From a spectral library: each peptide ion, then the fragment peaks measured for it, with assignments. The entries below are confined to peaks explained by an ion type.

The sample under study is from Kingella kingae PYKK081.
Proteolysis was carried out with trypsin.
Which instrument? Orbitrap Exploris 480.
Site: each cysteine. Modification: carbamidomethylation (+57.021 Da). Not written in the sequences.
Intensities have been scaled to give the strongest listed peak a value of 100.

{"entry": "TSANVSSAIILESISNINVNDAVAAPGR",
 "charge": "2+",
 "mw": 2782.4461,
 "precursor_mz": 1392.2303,
 "ions": [[329.193,100,"y3"],[1397.714,97,"y14"],[1726.880,55,"y17"],[1839.976,51,"y18"],[1597.823,50,"y16"],[471.268,47,"y5"],[1083.570,46,"y11"],[400.229,46,"y4"],[831.423,38,"b9"],[1953.059,32,"y19"],[700.329,25,"b8-18"],[641.373,23,"y7"],[1510.792,17,"y15"],[718.338,16,"b8"],[1310.691,15,"y13"],[813.410,14,"b9-18"],[927.495,13,"b10-17"],[944.504,13,"b10"],[814.396,13,"b9-17"],[701.316,13,"b8-17"],[175.119,12,"y1"],[374.168,12,"b4"],[1186.631,11,"b12"],[1196.635,11,"y12"],[243.135,9,"int LE"]]}
Match confidence: 0.99

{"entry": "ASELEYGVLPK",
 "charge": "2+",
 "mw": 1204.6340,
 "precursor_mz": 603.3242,
 "ions": [[244.166,100,"y2"],[270.109,65,"b3-18"],[805.451,65,"y7"],[357.251,40,"y3"],[129.103,35,"y1-18"],[147.113,33,"y1"],[131.082,31,"a2"],[159.077,30,"b2"],[676.404,28,"y6"],[141.066,23,"b2-18"],[136.075,21,"imm(Y)"],[513.343,20,"y5"],[217.081,18,"int SE"],[320.160,17,"int YGV"],[288.120,17,"b3"]]}
Match confidence: 0.99